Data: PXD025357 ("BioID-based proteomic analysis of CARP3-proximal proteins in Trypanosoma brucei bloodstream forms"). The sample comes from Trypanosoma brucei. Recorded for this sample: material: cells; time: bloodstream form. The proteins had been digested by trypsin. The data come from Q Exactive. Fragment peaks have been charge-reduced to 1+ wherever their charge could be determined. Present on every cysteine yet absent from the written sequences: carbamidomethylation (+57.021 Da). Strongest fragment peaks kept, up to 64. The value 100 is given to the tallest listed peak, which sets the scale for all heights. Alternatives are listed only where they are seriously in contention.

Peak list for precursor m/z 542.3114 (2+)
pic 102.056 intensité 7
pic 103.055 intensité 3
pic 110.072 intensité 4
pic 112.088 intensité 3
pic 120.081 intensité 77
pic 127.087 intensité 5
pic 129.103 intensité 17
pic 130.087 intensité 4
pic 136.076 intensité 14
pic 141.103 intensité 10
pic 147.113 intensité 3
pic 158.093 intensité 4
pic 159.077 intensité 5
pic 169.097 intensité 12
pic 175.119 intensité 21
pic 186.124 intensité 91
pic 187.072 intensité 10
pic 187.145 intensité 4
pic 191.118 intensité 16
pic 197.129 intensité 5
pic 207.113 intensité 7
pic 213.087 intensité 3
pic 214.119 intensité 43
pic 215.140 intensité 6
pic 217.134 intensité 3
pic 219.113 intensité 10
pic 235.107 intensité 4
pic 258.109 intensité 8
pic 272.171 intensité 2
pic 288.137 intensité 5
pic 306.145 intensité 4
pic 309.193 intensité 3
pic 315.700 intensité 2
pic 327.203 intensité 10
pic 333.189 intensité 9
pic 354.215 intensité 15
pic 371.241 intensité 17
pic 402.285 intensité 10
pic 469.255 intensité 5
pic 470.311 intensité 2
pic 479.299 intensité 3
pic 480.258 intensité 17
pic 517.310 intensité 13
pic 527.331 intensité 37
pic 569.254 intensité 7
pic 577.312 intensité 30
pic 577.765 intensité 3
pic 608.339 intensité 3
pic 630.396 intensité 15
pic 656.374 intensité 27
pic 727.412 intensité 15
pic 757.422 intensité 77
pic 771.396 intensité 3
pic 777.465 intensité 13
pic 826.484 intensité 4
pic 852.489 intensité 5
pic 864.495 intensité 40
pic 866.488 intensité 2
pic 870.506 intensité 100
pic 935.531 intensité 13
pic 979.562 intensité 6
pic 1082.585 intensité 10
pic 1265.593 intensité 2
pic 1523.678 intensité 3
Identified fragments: 102.056 immonium E, 112.088 immonium R-NH3, 158.093 y1-NH3+, 159.077 internal EG-CO, 175.119 y1+, 186.124 a2+, 187.072 internal EG, 187.145 internal LT-CO, 197.129 internal VP, 214.119 b2+, 215.140 internal LT, 309.193 b3-H2O+, 327.203 b3+, 354.215 y3-NH3+, 371.241 y3+, 470.311 y4+, 527.331 y5+, 656.374 y6+, 757.422 y7+, 852.489 y8-H2O+, 870.506 y8+
Likeliest peptide: NVLTEGVPVR
Match probability: 99%
PTMs: none
Formula: C47H82N14O15
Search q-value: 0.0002
Source protein: Uncharacterized protein (Tb11.01.8770, Q380Y7)
Position in protein: 252-261
Neutral mass: 1082.608 Da